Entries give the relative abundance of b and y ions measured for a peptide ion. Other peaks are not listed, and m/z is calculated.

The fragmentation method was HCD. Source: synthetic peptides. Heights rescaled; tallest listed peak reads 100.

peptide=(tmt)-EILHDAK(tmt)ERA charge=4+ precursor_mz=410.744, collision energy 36
1. 246.16|7 [y2]
2. 352.53|25 [y7+++]
3. 359.21|88 [b1]
4. 361.72|4 [b4++]
5. 366.73|20 [y4++]
6. 375.20|2 [y3]
7. 402.25|48 [y5++]
8. 419.24|8 [b5++]
9. 422.59|2 [b7+++]
10. 454.76|2 [b6++]
11. 459.76|84 [y6++]
12. 465.61|3 [b8+++]
13. 472.30|100 [b2]
14. 528.29|46 [y7++]
15. 584.84|7 [y8++]
16. 585.38|51 [b3]
17. 641.38|2 [y9++]
18. 803.49|1 [y5]
19. 918.52|1 [y6]

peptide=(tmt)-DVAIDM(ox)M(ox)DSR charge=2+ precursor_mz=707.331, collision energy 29
1. 175.12|5 [y1]
2. 262.15|100 [y2]
3. 345.20|15 [b1]
4. 377.18|3 [y3]
5. 444.27|10 [b2]
6. 515.30|10 [b3]
7. 628.39|13 [b4]
8. 671.25|27 [y5]
9. 743.41|63 [b5]
10. 786.28|3 [y6]
11. 890.45|2 [b6]
12. 899.36|2 [y7]
13. 970.40|5 [y8]
14. 1037.48|1 [b7]
15. 1069.47|6 [y9]
16. 1152.51|25 [b8]

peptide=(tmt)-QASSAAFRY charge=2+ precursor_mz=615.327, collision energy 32
1. 182.08|8 [y1]
2. 338.18|5 [y2]
3. 358.23|45 [b1]
4. 429.27|18 [b2]
5. 485.25|2 [y3]
6. 516.30|13 [b3]
7. 524.79|60 [b8++]
8. 556.29|4 [y4]
9. 603.33|24 [b4]
10. 627.32|5 [y5]
11. 674.37|55 [b5]
12. 714.36|7 [y6]
13. 745.40|100 [b6]
14. 801.39|23 [y7]
15. 872.43|52 [y8]
16. 892.47|28 [b7]

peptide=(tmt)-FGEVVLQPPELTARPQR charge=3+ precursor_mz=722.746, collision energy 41
1. 175.12|20 [y1]
2. 314.19|1 [y5++]
3. 364.71|1 [y6++]
4. 377.24|9 [b1]
5. 400.23|16 [y3]
6. 421.25|9 [y7++]
7. 434.26|8 [b2]
8. 534.30|16 [y9++]
9. 556.33|1 [y4]
10. 563.30|79 [b3]
11. 582.83|25 [y10++]
12. 627.37|2 [y5]
13. 662.37|100 [b4]
14. 703.40|2 [y12++]
15. 728.42|3 [y6]
16. 752.93|1 [y13++]
17. 761.44|78 [b5]
18. 802.47|1 [y14++]
19. 841.50|3 [y7]
20. 874.52|21 [b6]
21. 895.50|2 [y16++]
22. 970.54|2 [y8]
23. 1002.58|7 [b7]
24. 1067.60|8 [y9]
25. 1164.65|12 [y10]
26. 1292.71|1 [y11]

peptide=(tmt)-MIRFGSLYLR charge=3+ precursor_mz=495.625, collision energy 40
1. 175.12|100 [y1]
2. 282.68|1 [y4++]
3. 288.20|12 [y2]
4. 315.70|22 [b3++]
5. 361.21|47 [b1]
6. 417.75|5 [b5++]
7. 451.27|37 [y3]
8. 461.26|31 [b6++]
9. 474.29|29 [b2]
10. 506.29|5 [y8++]
11. 517.80|43 [b7++]
12. 562.83|10 [y9++]
13. 564.35|19 [y4]
14. 599.34|34 [b8++]
15. 651.38|20 [y5]
16. 655.88|12 [b9++]
17. 708.40|38 [y6]
18. 855.47|26 [y7]
19. 921.52|3 [b6]
20. 1034.60|4 [b7]
21. 1197.67|2 [b8]

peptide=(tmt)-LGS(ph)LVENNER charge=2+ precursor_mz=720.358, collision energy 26
1. 175.12|100 [y1]
2. 304.16|16 [y2]
3. 343.25|65 [b1]
4. 400.28|40 [b2]
5. 418.20|15 [y3]
6. 532.25|86 [y4]
7. 567.27|9 [b3]
8. 661.29|62 [y5]
9. 760.36|30 [y6]
10. 779.43|33 [b5]
11. 873.44|74 [y7]
12. 908.47|20 [b6]
13. 1097.46|5 [y9]
14. 1136.56|4 [b8]
15. 1265.60|10 [b9]

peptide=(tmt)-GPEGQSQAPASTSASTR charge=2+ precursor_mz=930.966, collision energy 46
1. 175.12|99 [y1]
2. 276.17|15 [y2]
3. 287.19|100 [b1]
4. 363.20|14 [y3]
5. 384.24|10 [b2]
6. 434.24|20 [y4]
7. 513.29|91 [b3]
8. 521.27|26 [y5]
9. 570.31|52 [b4]
10. 622.32|15 [y6]
11. 698.37|75 [b5]
12. 709.35|13 [y7]
13. 780.38|5 [y8]
14. 785.40|55 [b6]
15. 877.44|56 [y9]
16. 913.46|69 [b7]
17. 948.47|24 [y10]
18. 984.49|44 [b8]
19. 1076.53|7 [y11]
20. 1152.58|4 [b10]
21. 1163.57|16 [y12]
22. 1348.65|12 [y14]

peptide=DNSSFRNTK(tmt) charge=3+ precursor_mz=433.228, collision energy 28
1. 230.08|13 [b2]
2. 374.24|8 [y4++]
3. 376.28|19 [y1]
4. 447.77|43 [y5++]
5. 477.32|5 [y2]
6. 491.29|39 [y6++]
7. 534.80|100 [y7++]
8. 591.37|3 [y3]
9. 591.83|5 [y8++]

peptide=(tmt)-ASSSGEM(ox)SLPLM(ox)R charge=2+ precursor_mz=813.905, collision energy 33
1. 175.12|89 [y1]
2. 301.21|100 [b1]
3. 322.15|7 [y2]
4. 388.24|49 [b2]
5. 475.27|36 [b3]
6. 532.29|46 [y4]
7. 562.30|28 [b4]
8. 619.32|14 [b5]
9. 645.38|16 [y5]
10. 732.41|18 [y6]
11. 748.37|69 [b6]
12. 879.44|7 [y7]
13. 895.40|10 [b7]
14. 982.43|23 [b8]
15. 1095.52|64 [b9]
16. 1305.66|6 [b11]
17. 1326.60|9 [y12]

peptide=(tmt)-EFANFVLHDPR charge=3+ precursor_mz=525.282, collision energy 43
1. 175.12|25 [y1]
2. 262.63|2 [y4++]
3. 272.17|100 [y2]
4. 359.21|10 [b1]
5. 506.28|14 [b2]
6. 524.26|2 [y4]
7. 577.32|15 [b3]
8. 637.34|4 [y5]
9. 691.36|34 [b4]
10. 838.43|10 [b5]
11. 937.50|3 [b6]

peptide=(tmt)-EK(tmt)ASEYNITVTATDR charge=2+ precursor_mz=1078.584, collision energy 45
1. 175.12|100 [y1]
2. 290.15|9 [y2]
3. 359.21|37 [b1]
4. 391.19|9 [y3]
5. 462.23|11 [y4]
6. 563.28|9 [y5]
7. 640.85|96 [b7++]
8. 662.35|10 [y6]
9. 697.39|8 [b8++]
10. 716.47|19 [b2]
11. 747.91|5 [b9++]
12. 763.39|9 [y7]
13. 787.51|9 [b3]
14. 874.54|8 [b4]
15. 1003.58|21 [b5]
16. 1153.58|7 [y10]
17. 1166.65|7 [b6]
18. 1280.69|27 [b7]

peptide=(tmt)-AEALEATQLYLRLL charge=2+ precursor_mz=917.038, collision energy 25
1. 301.21|13 [b1]
2. 401.29|16 [y3]
3. 430.25|26 [b2]
4. 501.29|23 [b3]
5. 514.37|13 [y4]
6. 614.37|19 [b4]
7. 677.43|6 [y5]
8. 743.41|35 [b5]
9. 790.52|6 [y6]
10. 794.95|77 [b12++]
11. 814.45|13 [b6]
12. 851.49|100 [b13++]
13. 1019.62|13 [y8]
14. 1043.56|10 [b8]
15. 1090.66|26 [y9]
16. 1156.64|19 [b9]
17. 1219.70|23 [y10]
18. 1319.70|10 [b10]
19. 1332.79|13 [y11]
20. 1403.83|26 [y12]
21. 1432.79|10 [b11]
22. 1532.87|19 [y13]

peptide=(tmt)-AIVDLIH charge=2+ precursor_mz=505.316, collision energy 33
1. 156.08|100 [y1]
2. 269.16|8 [y2]
3. 301.21|4 [b1]
4. 382.24|3 [y3]
5. 414.29|7 [b2]
6. 513.36|5 [b3]
7. 628.39|52 [b4]
8. 741.47|51 [b5]
9. 854.55|23 [b6]

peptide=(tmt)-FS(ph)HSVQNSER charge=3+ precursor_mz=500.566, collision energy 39
1. 175.12|100 [y1]
2. 304.16|9 [y2]
3. 341.15|15 [b3++]
4. 377.24|17 [b1]
5. 384.67|8 [b4++]
6. 391.19|19 [y3]
7. 505.24|49 [y4]
8. 633.30|97 [y5]
9. 732.36|36 [y6]
10. 819.40|26 [y7]